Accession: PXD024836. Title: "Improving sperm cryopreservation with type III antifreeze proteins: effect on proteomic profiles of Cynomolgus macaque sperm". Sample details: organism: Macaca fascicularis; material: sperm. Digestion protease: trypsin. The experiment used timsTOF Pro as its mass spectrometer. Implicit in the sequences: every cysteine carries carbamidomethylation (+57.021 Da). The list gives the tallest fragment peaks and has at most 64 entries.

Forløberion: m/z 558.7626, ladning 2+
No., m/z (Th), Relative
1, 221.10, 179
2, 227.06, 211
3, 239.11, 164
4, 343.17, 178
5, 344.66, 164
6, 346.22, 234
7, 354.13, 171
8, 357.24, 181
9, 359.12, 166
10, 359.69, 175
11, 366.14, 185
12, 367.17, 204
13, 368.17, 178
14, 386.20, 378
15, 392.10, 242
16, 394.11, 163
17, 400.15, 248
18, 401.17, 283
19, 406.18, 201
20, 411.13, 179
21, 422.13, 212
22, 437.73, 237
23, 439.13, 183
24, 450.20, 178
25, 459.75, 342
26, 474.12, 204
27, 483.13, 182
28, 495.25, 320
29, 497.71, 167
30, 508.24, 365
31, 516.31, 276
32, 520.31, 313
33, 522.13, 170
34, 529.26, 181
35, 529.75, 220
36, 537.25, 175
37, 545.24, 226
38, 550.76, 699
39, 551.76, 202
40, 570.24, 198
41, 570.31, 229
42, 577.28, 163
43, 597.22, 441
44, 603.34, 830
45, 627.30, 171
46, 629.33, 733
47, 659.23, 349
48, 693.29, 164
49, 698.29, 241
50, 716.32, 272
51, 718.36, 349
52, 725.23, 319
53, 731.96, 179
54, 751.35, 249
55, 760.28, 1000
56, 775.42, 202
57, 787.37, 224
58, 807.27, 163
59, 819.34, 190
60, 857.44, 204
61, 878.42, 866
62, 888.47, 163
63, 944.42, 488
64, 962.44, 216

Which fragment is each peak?
760.28,b6
878.42,y7
597.22,b5
508.24,y8(2+)
520.31,y4
367.17,b3
357.24,y3
221.10,b2-H2O
359.12,internal QDD

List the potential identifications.
- THQDDYPIK - very high, 98%